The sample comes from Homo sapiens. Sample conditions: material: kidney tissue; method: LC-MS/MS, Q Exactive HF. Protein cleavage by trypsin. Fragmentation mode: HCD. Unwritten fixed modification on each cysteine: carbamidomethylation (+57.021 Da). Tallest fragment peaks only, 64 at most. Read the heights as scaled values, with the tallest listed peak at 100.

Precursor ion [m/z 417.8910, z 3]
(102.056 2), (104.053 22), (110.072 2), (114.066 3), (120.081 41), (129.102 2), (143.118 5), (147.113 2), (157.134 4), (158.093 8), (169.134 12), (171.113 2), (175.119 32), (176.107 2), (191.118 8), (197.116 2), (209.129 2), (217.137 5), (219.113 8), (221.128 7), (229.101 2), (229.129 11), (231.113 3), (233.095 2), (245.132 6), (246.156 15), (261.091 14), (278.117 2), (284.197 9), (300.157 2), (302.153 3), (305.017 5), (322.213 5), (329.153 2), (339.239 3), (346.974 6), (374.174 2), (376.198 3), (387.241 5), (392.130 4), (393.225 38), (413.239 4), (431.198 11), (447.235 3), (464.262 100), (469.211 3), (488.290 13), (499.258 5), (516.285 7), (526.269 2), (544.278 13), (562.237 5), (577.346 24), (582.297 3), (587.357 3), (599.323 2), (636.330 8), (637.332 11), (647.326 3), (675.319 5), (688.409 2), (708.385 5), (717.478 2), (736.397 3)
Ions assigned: immonium E 102.056, immonium M 104.053, immonium F 120.081, a_2 143.118, y_1-NH3 158.093, b_2 171.113, y_1 175.119, internal AF-CO 191.118, y_3 2+ 197.116, internal LM-CO 217.137, internal AF 219.113, y_2-NH3 229.129, internal ME-CO 233.095, internal LM 245.132, y_2 246.156, internal ME 261.091, b_3 284.197, internal GLM 302.153, internal LME 374.174, y_3-NH3 376.198, internal MEM 392.130, y_3 393.225, internal GLME 431.198, y_4-NH3 447.235, y_4 464.262, a_5 516.285, b_5-H2O 526.269, b_5 544.278, y_5 577.346, a_6 647.326, b_6 675.319, y_6 708.385
Peptide: LGLMEMIAFAR 0.99
Modifications: none
Molecular formula: C56H94N14O14S2
Calculated monoisotopic mass: 1250.6515 Da
Precursor mass error: -0.3 ppm
Intensity explained: 76%
Organism: Homo sapiens
Observed mass: 1250.651 Da